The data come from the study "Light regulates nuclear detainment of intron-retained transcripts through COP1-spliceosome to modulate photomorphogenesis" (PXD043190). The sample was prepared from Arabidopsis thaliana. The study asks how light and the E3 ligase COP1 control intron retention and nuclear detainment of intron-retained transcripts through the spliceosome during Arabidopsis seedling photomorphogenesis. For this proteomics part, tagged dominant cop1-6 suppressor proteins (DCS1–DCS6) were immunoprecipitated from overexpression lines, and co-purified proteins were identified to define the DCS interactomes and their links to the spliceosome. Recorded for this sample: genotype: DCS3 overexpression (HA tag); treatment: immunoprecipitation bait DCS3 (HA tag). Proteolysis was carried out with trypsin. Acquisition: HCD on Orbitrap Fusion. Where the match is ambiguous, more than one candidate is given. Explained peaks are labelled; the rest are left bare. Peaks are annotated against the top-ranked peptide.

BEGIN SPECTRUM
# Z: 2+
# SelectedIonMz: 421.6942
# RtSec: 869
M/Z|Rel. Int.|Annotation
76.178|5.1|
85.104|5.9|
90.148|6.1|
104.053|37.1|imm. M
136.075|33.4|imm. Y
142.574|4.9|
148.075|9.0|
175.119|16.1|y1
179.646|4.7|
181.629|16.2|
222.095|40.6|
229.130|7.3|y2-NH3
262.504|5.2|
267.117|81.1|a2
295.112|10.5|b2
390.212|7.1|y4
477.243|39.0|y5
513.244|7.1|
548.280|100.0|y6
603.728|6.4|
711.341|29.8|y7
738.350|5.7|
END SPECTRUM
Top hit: MYASGSAR 99%
Chemical formula: C34H55N11O12S | Theoretical neutral mass: 841.3752 Da | Precursor error: -1.6 ppm | Bonds covered: 5 of 7 | Measured neutral mass: 841.374 Da | Order not fixed by the main ion series: G5-A7